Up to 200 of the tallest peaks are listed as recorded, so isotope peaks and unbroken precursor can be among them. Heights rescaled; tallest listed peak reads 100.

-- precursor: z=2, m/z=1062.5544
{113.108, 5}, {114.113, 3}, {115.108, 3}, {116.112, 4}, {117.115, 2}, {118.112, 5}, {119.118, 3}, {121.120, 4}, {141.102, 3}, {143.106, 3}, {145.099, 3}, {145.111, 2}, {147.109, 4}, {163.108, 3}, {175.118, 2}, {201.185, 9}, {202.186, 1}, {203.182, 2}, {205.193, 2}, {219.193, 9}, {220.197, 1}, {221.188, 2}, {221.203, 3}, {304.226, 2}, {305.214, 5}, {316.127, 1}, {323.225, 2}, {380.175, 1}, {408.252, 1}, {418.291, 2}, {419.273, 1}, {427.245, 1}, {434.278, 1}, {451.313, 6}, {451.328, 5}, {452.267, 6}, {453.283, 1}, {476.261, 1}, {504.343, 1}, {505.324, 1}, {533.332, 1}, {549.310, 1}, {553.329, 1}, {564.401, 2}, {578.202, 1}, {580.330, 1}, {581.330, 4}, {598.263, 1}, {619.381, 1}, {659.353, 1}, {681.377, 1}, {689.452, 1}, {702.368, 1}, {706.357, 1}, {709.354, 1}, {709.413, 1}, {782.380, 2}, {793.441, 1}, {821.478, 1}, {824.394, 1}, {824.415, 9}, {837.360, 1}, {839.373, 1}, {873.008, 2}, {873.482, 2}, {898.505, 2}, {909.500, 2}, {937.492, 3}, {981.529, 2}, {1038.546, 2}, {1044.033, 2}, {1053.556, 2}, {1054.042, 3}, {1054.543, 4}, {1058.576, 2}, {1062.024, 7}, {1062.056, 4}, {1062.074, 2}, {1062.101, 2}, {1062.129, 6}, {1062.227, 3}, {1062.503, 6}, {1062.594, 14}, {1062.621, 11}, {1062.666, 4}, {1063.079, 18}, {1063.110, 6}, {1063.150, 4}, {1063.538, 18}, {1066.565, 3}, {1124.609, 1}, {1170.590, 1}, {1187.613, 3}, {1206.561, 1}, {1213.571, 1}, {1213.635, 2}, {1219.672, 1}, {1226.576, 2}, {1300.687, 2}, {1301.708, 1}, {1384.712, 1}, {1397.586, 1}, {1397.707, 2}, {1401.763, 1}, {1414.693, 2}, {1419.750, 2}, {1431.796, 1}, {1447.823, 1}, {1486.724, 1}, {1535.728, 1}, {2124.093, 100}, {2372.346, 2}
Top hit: (+304.21)-FEQDIEC(+57.02)GGGYIK(+304.21) [near certain, 99%]
Chemical formula: C80[13C]14H146N22[15N]2O29S | Precursor mass error: +5.8 ppm | Neutral mass: 2123.094 Da | Residues whose order the peaks leave open: F1-E2, Q3-D4, G8-Y11
Identified fragments: reporter (113.11); reporter (114.11); reporter (115.11); reporter (116.11); reporter (117.12); reporter (118.11); reporter (119.12); reporter (121.12); tag ion (305.21); y1 (451.31); a2 (553.33); y2 (564.40); b2 (581.33); a3 (681.38); b4 (824.42); a5 (909.50); b5 (937.49); parent-H2O++ (1053.56); parent-NH3++ (1054.04); parent-NH3++ isotope (1054.54); y7 (1058.58); y8-NH3 (1170.59); y8 (1187.61); b7 (1226.58); y9 (1300.69); y10-H2O (1397.71); parent (2124.09)

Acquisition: Organism(s): Arachis hypogaea. Protein cleavage by trypsin. Spectra from TripleTOF 5600.